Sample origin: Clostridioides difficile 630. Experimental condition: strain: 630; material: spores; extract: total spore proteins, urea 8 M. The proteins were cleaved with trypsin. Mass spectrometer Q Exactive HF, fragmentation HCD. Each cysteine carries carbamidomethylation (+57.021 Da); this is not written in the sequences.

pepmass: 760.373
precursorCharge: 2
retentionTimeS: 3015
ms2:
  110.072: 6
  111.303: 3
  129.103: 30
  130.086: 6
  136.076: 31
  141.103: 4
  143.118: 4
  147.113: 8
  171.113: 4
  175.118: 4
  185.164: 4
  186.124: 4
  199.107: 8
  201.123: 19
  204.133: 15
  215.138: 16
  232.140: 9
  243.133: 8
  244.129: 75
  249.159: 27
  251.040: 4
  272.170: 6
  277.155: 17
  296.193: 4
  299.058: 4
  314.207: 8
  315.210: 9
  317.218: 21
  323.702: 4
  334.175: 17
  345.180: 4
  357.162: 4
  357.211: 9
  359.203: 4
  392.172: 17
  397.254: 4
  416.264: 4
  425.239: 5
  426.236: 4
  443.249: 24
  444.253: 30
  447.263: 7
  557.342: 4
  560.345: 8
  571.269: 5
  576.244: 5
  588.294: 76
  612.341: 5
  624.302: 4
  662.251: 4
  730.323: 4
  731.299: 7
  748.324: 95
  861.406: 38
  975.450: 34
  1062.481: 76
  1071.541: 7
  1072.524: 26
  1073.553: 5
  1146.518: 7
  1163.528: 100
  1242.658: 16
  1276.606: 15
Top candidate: SGVITSNICPVCGR, very high, 99%
Molecular formula: C61H106N20O21S2
Monoisotopic mass: 1518.7283 Da
Intensity explained: 57%
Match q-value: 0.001
Protein match: Anaerobic ribonucleoside triphosphate reductase (nrdD, Q18CJ6)
Organism: Clostridioides difficile
Neutral mass: 1518.731 Da
Cleavage: one end was not made by the enzyme
Fragment annotation: 1163.528 y10 | 748.324 y6 | 1062.481 y9 | 588.294 y5 | 244.129 b3 | 861.406 y7 | 975.450 y8 | 392.172 y3 | 215.138 int. IT | 1276.606 y11 | 357.211 b4 | 232.140 y2 | 314.207 int. VIT | 1146.518 y10-NH3 | 731.299 y6-NH3 | 571.269 y5-NH3 | 175.118 y1